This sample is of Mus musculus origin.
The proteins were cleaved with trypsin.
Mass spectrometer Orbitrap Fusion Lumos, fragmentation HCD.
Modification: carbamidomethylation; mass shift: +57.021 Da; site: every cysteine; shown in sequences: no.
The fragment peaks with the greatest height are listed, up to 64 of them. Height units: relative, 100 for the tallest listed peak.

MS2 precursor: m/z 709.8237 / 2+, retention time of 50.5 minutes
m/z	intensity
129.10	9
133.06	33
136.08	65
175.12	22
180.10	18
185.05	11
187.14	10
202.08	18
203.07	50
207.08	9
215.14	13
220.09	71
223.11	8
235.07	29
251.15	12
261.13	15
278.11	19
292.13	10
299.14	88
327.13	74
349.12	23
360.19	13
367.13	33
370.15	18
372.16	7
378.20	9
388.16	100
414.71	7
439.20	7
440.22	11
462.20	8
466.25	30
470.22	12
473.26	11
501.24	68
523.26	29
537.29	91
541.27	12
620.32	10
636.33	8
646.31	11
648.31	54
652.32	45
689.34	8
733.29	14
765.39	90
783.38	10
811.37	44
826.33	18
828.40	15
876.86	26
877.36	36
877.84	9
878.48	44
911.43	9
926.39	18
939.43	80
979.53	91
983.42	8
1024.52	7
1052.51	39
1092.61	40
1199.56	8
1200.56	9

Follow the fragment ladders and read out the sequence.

Precursor m/z = 709.8237, charge = 2+, neutral mass = 1417.633 Da.

y series, C-terminal end first, starting from the mass of water plus a proton (19.018):
y1 133.06: +114.04 = N
y2 220.09: +87.03 = S
y3 367.13: +147.04 = M(+15.99)
Delta (MH+ - last y): 1051.51 = a gap of unknown composition

Series: b; read from: N-terminus; start: a proton (1.007):
b ion 388.16: +387.15 = a gap of unknown composition
b ion 501.24: +113.08 = L/I
b ion 648.31: +147.07 = F
b ion 811.37: +163.06 = Y
b ion 939.43: +128.06 = Q
b ion 1052.51: +113.08 = L/I
b ion 1199.56: +147.05 = M(+15.99)
Delta mass, final b ion to full peptide (MH+ minus water): 201.07 = a gap, perhaps N + S

Sequence with mass gaps: <gap 387.15>LFYQLM[Oxidation]SN. L is written for L/I.

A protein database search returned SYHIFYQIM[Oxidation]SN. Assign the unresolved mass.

SYH accounts for the 387.15 gap (calc. 387.154).
Peptide mass: 1417.634 Da (calculated).

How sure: almost certain, 99%
Identified fragments:
388.16: b3
939.43: b7
220.09: y2
501.24: b4
136.08: imm. Y
648.31: b5
203.07: y2-NH3
811.37: b6
1052.51: b8
367.13: y3
133.06: y1
235.07: internal M[Oxidation]S
349.12: y3-H2O
202.08: y2-H2O
370.15: b3-H2O
261.13: internal IM[Oxidation]
470.22: b7^2+
251.15: internal HI
292.13: internal YQ
783.38: a6
620.32: a5
207.08: internal M[Oxidation]S-CO
911.43: a7
1200.56: b9 isotope
1199.56: b9
462.20: y4-H2O
223.11: a2
1024.52: a8